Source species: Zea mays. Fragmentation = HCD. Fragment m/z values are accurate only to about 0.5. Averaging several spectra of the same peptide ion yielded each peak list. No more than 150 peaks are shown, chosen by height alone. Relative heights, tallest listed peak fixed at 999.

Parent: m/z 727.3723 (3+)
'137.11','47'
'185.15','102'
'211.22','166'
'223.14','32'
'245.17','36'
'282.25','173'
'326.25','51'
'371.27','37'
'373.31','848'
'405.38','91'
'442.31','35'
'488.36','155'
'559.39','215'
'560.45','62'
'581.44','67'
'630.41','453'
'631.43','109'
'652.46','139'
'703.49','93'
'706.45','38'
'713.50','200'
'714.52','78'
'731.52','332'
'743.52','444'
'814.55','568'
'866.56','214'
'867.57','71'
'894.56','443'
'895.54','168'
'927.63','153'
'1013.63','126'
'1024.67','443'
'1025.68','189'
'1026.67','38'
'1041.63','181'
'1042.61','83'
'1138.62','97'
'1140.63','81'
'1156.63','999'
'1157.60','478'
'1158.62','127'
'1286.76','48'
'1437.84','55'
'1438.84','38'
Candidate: RLYPGGSYFDPLALAADPEK
Match confidence: secure
Next best: -
Modifications: none
Chemical formula: C101H150N24O30
Calculated mass: 2179.0950 Da
Intensity explained: 85%
Order not fixed by the main ion series: R1-S7, P18-K20
Ion assignments: 373.31 = y3, 405.38 = a3, 488.36 = y4, 559.39 = y5, 560.45 = y5 iso1, 630.41 = y6, 631.43 = y6 iso1, 703.49 = a7, 713.50 = b7-18, 731.52 = b7, 743.52 = y7, 814.55 = y8, 866.56 = a8, 894.56 = b8, 895.54 = b8 iso1, 927.63 = y9, 1013.63 = a9, 1024.67 = y10, 1025.68 = y10 iso1, 1041.63 = b9, 1042.61 = b9 iso1, 1138.62 = b10-18, 1156.63 = b10, 1157.60 = b10 iso1, 1286.76 = y12, 1437.84 = b13, 1438.84 = b13 iso1